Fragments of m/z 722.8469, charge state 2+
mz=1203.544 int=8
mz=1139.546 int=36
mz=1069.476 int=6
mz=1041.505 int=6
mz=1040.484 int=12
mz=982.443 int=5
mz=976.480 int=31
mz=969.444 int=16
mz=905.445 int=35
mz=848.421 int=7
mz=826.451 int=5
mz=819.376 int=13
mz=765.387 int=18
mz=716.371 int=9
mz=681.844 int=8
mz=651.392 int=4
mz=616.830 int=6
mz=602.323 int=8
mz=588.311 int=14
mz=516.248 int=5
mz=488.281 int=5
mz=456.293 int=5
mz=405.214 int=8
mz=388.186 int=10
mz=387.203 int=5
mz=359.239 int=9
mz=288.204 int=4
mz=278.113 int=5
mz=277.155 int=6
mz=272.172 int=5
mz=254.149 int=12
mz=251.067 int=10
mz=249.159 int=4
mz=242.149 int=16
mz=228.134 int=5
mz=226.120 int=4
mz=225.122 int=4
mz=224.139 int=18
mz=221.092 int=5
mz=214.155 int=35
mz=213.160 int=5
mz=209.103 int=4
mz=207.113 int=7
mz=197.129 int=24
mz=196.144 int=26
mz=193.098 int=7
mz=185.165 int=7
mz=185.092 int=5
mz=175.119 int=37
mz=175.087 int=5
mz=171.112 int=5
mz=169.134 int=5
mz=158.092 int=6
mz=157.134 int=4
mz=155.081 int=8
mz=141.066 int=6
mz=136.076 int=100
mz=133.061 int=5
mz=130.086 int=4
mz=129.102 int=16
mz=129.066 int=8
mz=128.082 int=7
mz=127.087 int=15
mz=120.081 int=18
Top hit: QLYAGM(+15.99)YNEALR
Confidence: 99%
Lower-ranked matches: none close
Formula: C63H97N17O20S | Calculated mass: 1443.6816 Da | Mass error: -1.7 ppm | Matched intensity: 60% | Cleavages seen: 9 of 11 | Protein match: WD repeat-containing protein 35 (PTSG_05546, F2UBI5) | Location: 1010-1021 | Precursor neutral mass: 1443.679 Da
Interpreted peaks: 129.066 is internal AG | 136.076 is imm. Y | 158.092 is y1-17 | 175.119 is y1 | 214.155 is a2 | 224.139 is b2-18 | 225.122 is b2-17 | 242.149 is b2 | 249.159 is internal LY-28 | 277.155 is internal LY | 278.113 is internal YN | 288.204 is y2 | 359.239 is y3 | 387.203 is b3-18 | 388.186 is b3-17 | 405.214 is b3 | 488.281 is y4 | 516.248 is b5-17 | 602.323 is y5 | 765.387 is y6 | 848.421 is y7-64 | 905.445 is y8-64 | 969.444 is y8 | 976.480 is y9-64 | 1040.484 is y9 | 1139.546 is y10-64 | 1203.544 is y10

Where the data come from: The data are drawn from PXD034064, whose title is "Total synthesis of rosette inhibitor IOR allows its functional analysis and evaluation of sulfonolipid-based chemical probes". The digesting enzyme was trypsin.